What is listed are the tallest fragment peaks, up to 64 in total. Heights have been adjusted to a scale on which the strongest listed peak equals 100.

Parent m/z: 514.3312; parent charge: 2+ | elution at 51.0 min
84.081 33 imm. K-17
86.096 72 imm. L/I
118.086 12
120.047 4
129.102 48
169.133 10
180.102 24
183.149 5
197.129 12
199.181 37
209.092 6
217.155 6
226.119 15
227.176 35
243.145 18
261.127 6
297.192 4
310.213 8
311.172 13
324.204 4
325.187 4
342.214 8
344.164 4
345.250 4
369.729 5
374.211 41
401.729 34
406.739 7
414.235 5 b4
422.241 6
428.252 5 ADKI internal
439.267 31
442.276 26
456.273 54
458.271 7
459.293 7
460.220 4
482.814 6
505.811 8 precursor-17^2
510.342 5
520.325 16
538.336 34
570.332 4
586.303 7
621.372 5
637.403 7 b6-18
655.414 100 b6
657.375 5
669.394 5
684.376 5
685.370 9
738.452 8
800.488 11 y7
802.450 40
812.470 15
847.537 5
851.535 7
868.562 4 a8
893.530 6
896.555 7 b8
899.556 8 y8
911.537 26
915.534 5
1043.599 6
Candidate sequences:
1. KVADKIQLI (confidence 0.99)
Mods: none; Chemical formula: C47H86N12O13; Monoisotopic mass: 1026.6437 Da; Error: +4.0 ppm; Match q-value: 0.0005; Observed mass: 1026.648 Da; Order not fixed by the main ion series: A3-D4, K5-I6, Q7-L8
Likely co-fragmented peptide: ILM(+15.99)PVNKVV, charge 2, m/z 514.81; its peaks: y1 118.086, y2 217.155, b2 227.176, y3 345.250, b3 374.211, y4 459.293, b5 570.332, b6 684.376, y7 802.450, b7 812.470, b8 911.537, y8 915.534

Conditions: Source organism: Homo sapiens. The sample: run type: fraction series; strain: SK-N-MC expressing HLA-A*02:01; material: cells; health: Ewing sarcoma; treatment: untreated; extract: HLA class I peptides (bb7.2 immunoprecipitation); fraction: 2. The peptides were not produced by a protease digestion step. Instrument | Orbitrap Fusion.